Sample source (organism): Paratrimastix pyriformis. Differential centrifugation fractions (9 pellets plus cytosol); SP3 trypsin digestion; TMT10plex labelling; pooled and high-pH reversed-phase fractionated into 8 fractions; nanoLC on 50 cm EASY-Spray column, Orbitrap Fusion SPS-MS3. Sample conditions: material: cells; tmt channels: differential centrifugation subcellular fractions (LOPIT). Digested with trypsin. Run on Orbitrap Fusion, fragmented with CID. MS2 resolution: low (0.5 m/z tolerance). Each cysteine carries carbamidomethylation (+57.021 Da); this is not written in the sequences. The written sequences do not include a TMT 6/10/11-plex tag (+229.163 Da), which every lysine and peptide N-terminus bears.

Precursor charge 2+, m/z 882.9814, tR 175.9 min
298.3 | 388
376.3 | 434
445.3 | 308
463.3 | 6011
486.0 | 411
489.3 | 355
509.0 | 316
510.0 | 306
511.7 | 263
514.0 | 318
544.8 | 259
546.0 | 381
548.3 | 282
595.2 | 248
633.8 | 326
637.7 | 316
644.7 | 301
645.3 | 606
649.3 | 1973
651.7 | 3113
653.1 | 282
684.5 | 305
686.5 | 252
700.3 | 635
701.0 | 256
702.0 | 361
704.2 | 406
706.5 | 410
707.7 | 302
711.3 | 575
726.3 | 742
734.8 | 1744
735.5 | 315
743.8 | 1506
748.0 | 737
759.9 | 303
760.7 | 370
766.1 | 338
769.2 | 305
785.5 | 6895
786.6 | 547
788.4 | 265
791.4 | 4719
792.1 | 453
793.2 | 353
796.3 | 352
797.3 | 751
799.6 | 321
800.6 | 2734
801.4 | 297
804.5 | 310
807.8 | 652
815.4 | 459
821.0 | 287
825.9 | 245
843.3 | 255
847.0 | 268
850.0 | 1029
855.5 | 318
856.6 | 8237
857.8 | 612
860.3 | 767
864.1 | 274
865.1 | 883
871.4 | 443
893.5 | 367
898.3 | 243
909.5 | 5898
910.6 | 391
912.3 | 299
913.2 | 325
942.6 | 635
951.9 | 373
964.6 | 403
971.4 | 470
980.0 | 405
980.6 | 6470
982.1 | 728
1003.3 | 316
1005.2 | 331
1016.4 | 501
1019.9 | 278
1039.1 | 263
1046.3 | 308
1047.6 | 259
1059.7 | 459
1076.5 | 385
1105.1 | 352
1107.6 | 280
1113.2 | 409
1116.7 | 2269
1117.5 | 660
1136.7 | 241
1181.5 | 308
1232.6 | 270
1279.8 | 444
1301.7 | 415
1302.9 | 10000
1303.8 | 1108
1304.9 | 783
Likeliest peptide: AANVTVAPYWPSLF (confidence 0.80)
Observed mass: 1763.948 Da
Peak annotations: 463.3: y4; 649.3: y5; 909.5: y7; 980.6: y8; 686.5: b5; 785.5: b6; 856.6: b7; 1116.7: b9; 1302.9: b10; 445.3: y4-18; 786.6: b6+i; 910.6: y7+i; 1117.5: b9+i; 1303.8: b10+i